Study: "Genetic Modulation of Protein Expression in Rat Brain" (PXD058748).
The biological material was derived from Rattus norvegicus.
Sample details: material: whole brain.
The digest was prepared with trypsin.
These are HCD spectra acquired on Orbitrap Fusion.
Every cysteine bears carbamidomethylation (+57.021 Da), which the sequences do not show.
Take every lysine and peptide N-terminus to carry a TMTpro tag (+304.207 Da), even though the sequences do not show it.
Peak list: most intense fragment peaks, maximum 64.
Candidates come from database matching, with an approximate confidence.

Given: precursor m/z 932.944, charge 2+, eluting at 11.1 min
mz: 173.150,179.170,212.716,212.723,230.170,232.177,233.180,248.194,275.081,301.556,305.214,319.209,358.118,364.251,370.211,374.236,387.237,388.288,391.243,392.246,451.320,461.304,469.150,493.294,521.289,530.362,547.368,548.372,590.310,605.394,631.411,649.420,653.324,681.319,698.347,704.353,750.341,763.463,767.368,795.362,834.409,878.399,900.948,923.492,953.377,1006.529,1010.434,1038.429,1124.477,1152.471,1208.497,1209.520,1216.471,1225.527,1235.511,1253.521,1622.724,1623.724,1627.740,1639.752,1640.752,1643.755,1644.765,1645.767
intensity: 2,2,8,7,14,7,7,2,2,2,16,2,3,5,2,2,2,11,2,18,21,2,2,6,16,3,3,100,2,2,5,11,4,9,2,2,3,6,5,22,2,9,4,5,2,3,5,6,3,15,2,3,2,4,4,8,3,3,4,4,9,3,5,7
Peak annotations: 451.320 [y1 +K]; 548.372 [y2 +P]; 649.420 [y3 +T]; 763.463 [y4 +N]; 923.492 [y5 +C]; 392.246 [b1 +S]; 521.289 [b2 +E]; 681.319 [b3 +C]; 795.362 [b4 +N]; 1216.471 [b7 +M(ox)CN]; 530.362 [y2-H2O]; 631.411 [y3-H2O]; 1006.529 [y6-CH4SO]; 878.399 [b5-CH4SO]; 1038.429 [b6-CH4SO]; 1152.471 [b7-CH4SO]; 1253.521 [b8-CH4SO]; 364.251 [a1]; 493.294 [a2]; 653.324 [a3]; 767.368 [a4]; 900.948 [precursor-CH4SO++]; 275.081 [CN internal]; 305.214 [whole tag]
Proposed sequence: SECNM(ox)CNTPK
ID confidence: 99%
Modified residues: oxidation on M5
Theoretical neutral mass: 1863.8774 Da
Bond coverage: 9 of 9
Observed mass: 1863.873 Da